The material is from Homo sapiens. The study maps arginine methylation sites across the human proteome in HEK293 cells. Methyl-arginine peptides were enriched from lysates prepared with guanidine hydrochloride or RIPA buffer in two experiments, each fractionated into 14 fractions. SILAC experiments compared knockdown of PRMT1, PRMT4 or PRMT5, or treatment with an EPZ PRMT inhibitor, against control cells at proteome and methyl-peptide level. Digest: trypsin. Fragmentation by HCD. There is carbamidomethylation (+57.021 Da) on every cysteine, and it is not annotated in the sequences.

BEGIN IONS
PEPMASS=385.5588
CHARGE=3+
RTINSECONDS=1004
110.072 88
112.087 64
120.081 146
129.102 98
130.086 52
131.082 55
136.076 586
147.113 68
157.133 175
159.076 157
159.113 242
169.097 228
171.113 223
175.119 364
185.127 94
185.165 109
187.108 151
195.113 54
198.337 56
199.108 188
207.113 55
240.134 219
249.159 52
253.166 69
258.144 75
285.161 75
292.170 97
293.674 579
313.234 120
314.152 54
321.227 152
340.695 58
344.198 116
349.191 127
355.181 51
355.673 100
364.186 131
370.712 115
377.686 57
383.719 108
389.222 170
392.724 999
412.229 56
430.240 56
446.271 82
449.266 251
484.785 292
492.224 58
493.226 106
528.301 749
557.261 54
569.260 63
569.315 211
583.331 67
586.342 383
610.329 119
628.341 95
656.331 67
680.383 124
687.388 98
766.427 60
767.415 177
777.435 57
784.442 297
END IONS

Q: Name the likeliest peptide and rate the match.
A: VSALPTPASRR (confident, 99%)

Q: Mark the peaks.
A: 112.087: imm. R-NH3, 131.082: internal SA-CO, 157.133: internal AL-CO, 159.076: internal SA, 159.113: a2, 169.097: b2-H2O, 171.113: internal PT-CO, 175.119: y1, 185.127: internal AL, 187.108: b2, 199.108: internal PT, 240.134: b3-H2O, 258.144: b3, 285.161: y5-NH3 2+, 293.674: y5 2+, 344.198: y6 2+, 383.719: y7-H2O 2+, 392.724: y7 2+, 412.229: internal PASR, 449.266: y8 2+, 484.785: y9 2+, 528.301: y10 2+, 569.315: y5-NH3, 586.342: y5, 610.329: internal PTPASR, 687.388: y6, 766.427: y7-H2O, 767.415: y7-NH3, 784.442: y7